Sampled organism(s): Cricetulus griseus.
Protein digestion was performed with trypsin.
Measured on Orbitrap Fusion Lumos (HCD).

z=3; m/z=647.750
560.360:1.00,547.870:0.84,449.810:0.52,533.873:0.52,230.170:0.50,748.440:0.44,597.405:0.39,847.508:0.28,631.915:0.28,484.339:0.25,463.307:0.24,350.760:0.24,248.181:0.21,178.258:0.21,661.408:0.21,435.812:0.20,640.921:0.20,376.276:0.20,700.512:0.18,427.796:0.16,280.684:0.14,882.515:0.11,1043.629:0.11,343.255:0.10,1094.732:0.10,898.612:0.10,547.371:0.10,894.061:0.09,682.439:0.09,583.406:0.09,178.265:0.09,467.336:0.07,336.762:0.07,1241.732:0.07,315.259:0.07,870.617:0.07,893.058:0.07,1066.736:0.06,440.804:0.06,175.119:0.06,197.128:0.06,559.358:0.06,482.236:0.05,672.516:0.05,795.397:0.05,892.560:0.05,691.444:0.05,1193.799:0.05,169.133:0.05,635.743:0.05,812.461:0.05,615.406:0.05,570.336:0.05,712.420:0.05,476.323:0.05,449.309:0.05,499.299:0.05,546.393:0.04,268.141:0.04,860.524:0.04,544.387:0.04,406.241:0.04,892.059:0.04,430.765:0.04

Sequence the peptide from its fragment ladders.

Precursor neutral mass is 1940.228 Da (m/z 647.750, charge state 3+).

Take water plus a proton (19.018) as the start and read the y series from the C-terminus:
y1 376.276: +357.258 = K(+229.16)
y2 463.307: +87.031 = S
y3 560.360: +97.053 = P
y4 661.408: +101.048 = T
y5 748.440: +87.032 = S
y6 847.508: +99.068 = V
y8 1043.629: +196.121 = a gap (could be P + V, in either order)
y10 1241.732: +198.103 = a gap (could be P + T, in either order)
Difference between MH+ and the last y ion: 699.50 = a gap (could be K(+229.16) + L/I, after taking off the terminal +229.16, in either order)

Beginning at a proton (1.007), read the b ions from the N-terminus:
b1 343.255: +342.248 = L/I with the terminal +229.16
b2 700.512: +357.257 = K(+229.16)
b4 898.612: +198.100 = a gap (could be P + T, in either order)
b6 1094.732: +196.120 = a gap (could be P + V, in either order)
b7 1193.799: +99.067 = V

What the steps support is (+229.16)-LK(+229.16){198.100}{196.120}VSTPSK(+229.16); they leave the rest open. L stands for leucine or isoleucine, which have the same mass.

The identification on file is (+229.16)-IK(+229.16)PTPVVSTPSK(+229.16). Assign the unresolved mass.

PT weighs 198.100, for the gap of 198.100.
PV weighs 196.121, for the gap of 196.120.
The peptide's calculated mass is 1940.228 Da.

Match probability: 99%
Fragment ions: y3 = 560.360 | b6++ = 547.870 | b4++ = 449.810 | intact tag = 230.170 | y5 = 748.440 | b7++ = 597.405 | y6 = 847.508 | b8-H2O++ = 631.915 | y2 = 463.307 | b2++ = 350.760 | y4 = 661.408 | b8++ = 640.921 | y1 = 376.276 | b2 = 700.512 | y3++ = 280.684 | y8 = 1043.629 | b1 = 343.255 | b6 = 1094.732 | b4 = 898.612 | b9-H2O++ = 682.439 | y10 = 1241.732 | a1 = 315.259 | a4 = 870.617 | a6 = 1066.736 | b4-H2O++ = 440.804 | PV internal = 197.128 | a2 = 672.516 | b9++ = 691.444 | b7 = 1193.799 | PV-CO internal = 169.133